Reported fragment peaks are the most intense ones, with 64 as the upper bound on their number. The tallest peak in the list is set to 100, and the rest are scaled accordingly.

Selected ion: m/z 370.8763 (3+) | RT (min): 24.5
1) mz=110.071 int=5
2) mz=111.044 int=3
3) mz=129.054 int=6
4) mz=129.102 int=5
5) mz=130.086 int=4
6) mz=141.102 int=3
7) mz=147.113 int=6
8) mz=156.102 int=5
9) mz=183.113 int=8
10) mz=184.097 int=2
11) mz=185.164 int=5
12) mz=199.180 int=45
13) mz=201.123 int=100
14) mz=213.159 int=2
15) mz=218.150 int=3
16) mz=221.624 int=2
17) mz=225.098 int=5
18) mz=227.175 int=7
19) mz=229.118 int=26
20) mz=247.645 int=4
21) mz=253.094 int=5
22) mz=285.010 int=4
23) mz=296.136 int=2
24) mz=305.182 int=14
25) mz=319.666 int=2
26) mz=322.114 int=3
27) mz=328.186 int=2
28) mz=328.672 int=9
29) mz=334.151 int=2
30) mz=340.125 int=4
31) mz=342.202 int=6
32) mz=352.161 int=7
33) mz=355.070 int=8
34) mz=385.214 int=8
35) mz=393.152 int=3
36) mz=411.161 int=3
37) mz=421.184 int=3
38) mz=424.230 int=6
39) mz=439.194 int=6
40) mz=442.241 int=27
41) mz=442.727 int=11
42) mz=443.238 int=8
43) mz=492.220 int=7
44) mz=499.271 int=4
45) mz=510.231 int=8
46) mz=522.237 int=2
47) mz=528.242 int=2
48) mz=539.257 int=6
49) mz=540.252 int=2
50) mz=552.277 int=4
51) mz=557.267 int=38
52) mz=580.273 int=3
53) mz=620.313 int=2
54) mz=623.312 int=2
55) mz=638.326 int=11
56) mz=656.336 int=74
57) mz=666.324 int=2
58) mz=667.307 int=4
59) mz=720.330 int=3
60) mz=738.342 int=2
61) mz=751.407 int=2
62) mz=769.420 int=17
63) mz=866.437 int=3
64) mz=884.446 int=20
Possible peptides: {"LLDIVDHSAK": "99%"}
Backbone bonds with an ion: 9 of 9 | Source protein: Small ribosomal subunit protein uS10 (rpsJ, A0A0D8FX42) | Location: 74-83
Ion assignments:
m/z 110.07: Imm-H
m/z 129.10: y1-H2O
m/z 130.09: y1-NH3
m/z 147.11: y1
m/z 185.16: int IV-CO
m/z 199.18: a2
m/z 201.12: y2-NH3
m/z 213.16: int IV
m/z 218.15: y2
m/z 221.62: y4++
m/z 225.10: int HS
m/z 227.18: b2
m/z 229.12: int LD
m/z 253.09: int DH
m/z 296.14: int HSA
m/z 305.18: y3
m/z 319.67: y6-H2O++
m/z 322.11: int DHS-H2O
m/z 328.19: int DIV
m/z 328.67: y6++
m/z 340.13: int DHS
m/z 342.20: b3
m/z 352.16: int VDH
m/z 385.21: y7++
m/z 411.16: int DHSA
m/z 424.23: y4-H2O
m/z 439.19: int VDHS
m/z 442.24: y4
m/z 442.73: y8++
m/z 499.27: y9++
m/z 539.26: y5-H2O
m/z 557.27: y5
m/z 638.33: y6-H2O
m/z 656.34: y6
m/z 751.41: y7-H2O
m/z 769.42: y7
m/z 866.44: y8-H2O
m/z 884.45: y8

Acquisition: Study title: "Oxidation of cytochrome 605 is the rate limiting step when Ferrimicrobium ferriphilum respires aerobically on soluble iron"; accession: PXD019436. This sample is of Ferrimicrobium acidiphilum DSM 19497 origin. Sample conditions: strain: DSM 19497; material: cells. The peptides come from proteins digested with trypsin. These are HCD spectra acquired on Orbitrap Fusion.